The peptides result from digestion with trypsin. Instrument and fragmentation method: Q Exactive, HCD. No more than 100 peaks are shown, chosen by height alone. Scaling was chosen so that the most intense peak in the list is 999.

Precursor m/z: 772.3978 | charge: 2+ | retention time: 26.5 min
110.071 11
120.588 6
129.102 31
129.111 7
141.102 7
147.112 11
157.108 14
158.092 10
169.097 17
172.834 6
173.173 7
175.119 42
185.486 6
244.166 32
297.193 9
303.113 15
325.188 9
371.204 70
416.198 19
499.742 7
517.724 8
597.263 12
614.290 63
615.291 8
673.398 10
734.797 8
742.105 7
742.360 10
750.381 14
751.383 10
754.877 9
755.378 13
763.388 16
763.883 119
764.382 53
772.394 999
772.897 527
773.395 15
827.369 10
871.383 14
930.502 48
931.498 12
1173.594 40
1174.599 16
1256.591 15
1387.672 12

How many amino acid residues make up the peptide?
13 amino acid residues.

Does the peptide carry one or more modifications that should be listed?
No reportable modification.

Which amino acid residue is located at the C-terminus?
R = arginine.

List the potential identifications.
RVDQDQENLTGLR
How sure: high, 99%

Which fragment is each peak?
157.108	y1-H2O+
158.092	y1-NH3+
175.119	y1+
371.204	b3+
597.263	b5-NH3+
614.290	b5+
615.291	b5+ isotope
673.398	y6+
742.360	b6+
763.388	parent-H2O++
763.883	parent-NH3++
764.382	parent-NH3++ isotope
772.394	parent++
772.897	parent++ isotope
773.395	parent++ 2nd isotope
871.383	b7+
930.502	y8+
931.498	y8+ isotope
1173.594	y10+
1174.599	y10+ isotope
1256.591	b11+
1387.672	y12+

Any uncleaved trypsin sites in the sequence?
1 left uncut: after R1.

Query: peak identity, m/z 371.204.
mz=371.204; ion=b3+; description=the first 3 residues (RVD), charge 1+

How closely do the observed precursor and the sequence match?
Calculation gives m/z 772.3948, hence an error of +3.9 ppm.